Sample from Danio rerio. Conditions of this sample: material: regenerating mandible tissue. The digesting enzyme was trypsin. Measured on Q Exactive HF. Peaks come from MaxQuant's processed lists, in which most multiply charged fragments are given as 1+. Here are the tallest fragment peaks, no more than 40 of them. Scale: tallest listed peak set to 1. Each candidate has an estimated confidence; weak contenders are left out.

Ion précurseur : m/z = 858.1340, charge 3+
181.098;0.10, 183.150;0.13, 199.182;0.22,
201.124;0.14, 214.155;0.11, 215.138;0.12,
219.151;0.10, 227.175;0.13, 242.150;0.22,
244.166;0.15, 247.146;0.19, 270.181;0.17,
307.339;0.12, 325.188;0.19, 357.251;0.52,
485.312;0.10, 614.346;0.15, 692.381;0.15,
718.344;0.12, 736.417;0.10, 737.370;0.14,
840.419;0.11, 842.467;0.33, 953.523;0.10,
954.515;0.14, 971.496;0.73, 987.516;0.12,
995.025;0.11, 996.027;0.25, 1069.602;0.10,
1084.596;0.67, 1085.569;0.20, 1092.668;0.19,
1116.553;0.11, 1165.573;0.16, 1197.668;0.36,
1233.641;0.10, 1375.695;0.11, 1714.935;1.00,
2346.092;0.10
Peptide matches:
1. QIATAYSPTLSELIIEDIEQPIK 0.90
Modifications: none; Calculated mass: 2571.3684 Da; Matched intensity: 51%; Backbone bonds with an ion: 8 of 22; Neutral mass: 2571.380 Da; Cleavage: one end was not made by the enzyme
Fragment matches:
- 357.25: y3
- 485.31: y4
- 614.35: y5
- 842.47: y7
- 971.50: y8
- 1084.60: y9
- 1197.67: y10
- 242.15: b2
- 1375.70: b13
- 954.52: y17-NH3++
- 718.34: b7-NH3
- 1116.55: b11-NH3
- 214.16: a2
- 199.18: LI-CO internal
- 201.12: LS internal
- 215.14: TL internal
- 227.18: LI internal